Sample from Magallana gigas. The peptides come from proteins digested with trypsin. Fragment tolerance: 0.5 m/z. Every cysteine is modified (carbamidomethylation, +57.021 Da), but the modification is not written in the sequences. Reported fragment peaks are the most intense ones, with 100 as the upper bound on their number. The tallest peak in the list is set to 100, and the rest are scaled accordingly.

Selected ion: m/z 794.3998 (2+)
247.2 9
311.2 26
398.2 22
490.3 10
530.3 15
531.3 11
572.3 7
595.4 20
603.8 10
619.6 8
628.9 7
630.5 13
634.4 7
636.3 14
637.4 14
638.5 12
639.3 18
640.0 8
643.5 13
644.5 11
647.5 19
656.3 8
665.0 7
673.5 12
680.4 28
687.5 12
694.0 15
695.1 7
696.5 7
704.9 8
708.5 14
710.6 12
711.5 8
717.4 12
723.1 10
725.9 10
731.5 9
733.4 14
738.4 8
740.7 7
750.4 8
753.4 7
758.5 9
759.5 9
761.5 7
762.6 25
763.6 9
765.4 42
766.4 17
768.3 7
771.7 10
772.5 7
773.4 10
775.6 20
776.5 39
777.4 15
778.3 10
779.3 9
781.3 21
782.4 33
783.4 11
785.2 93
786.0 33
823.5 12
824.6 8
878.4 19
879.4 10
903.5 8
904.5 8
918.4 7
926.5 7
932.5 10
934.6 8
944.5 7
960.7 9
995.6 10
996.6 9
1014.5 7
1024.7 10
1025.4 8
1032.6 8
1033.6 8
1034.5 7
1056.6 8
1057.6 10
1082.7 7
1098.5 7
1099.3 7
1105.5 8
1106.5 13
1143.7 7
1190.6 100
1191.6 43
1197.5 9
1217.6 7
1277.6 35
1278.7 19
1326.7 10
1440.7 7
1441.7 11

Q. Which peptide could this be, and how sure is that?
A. M[+15.9949]YSPSQIGAFVLMK
Reliability: near certain
Next best: none

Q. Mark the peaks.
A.
311.2 b2
398.2 b3
490.3 y4
637.4 y5
639.3 y12++
708.5 y6
765.4 y7
766.4 y7 isotope
785.2 precursor-H2O++
823.5 b7
824.6 b7 isotope
878.4 y8
879.4 y8 isotope
1098.5 b10
1190.6 y11
1191.6 y11 isotope
1197.5 b11
1277.6 y12
1278.7 y12 isotope
1440.7 y13
1441.7 b13

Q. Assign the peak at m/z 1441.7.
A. The peak at m/z 1441.7 is assigned to b13, which represents the first 13 residues (MYSPSQIGAFVLM), charge 1+.

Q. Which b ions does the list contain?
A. b2, b3, b7, b10, b11 and b13.

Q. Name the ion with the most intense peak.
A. It is y11 at m/z 1190.6: the last 11 residues (PSQIGAFVLMK), charge 1+.